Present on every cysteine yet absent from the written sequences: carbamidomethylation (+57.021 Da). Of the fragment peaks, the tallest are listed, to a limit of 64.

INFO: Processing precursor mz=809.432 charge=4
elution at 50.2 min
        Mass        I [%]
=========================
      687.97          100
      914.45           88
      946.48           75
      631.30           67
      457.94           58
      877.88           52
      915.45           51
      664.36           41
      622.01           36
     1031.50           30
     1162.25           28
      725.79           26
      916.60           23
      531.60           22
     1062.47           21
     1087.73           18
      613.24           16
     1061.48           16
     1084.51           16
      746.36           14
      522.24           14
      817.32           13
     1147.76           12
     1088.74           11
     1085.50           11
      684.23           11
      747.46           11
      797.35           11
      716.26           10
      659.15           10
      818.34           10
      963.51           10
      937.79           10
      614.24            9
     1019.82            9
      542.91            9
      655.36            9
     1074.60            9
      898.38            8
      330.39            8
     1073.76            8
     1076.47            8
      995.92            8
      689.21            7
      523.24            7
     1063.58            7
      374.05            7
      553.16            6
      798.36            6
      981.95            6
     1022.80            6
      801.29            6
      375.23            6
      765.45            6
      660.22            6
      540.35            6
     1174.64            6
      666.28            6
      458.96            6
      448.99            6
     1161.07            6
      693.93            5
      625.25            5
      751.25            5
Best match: IREVDALTGEILGDRDHVAIFPASHFVTR (very high)
PTMs: none | Elemental formula: C144H228N42O43 | Monoisotopic mass: 3233.6945 Da | Bond coverage: 15 of 28 | Measured neutral mass: 3233.699 Da
Ion assignments: 330.39 [y5^2] | 457.94 [y8^2] | 522.24 [y4] | 542.91 [b10^2] | 613.24 [b5] | 631.30 [b17^3] | 664.36 [b18^3] | 666.28 [b6-18] | 684.23 [b6 or b13^2] | 687.97 [b19^3] | 746.36 [y6] | 797.35 [b7] | 798.36 [b7 M+1] | 817.32 [y7] | 877.88 [b16^2] | 898.38 [b8] | 914.45 [y8] | 915.45 [y8 M+1] | 946.48 [b17^2 or y26^3] | 995.92 [b18^2] | 1019.82 [y18^2] | 1031.50 [b19^2] | 1061.48 [y9] | 1084.51 [b10] | 1085.50 [b10 M+1] | 1087.73 [b20^2] | 1161.07 [b21^2] | 1174.64 [y10]

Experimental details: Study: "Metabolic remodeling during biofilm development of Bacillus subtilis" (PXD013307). The sample under study is from Bacillus subtilis subsp. subtilis NCIB 3610 = ATCC 6051 = DSM 10. The protease used was trypsin. Fragment ions were generated by HCD. Expect fragment mass errors of up to 0.5 m/z.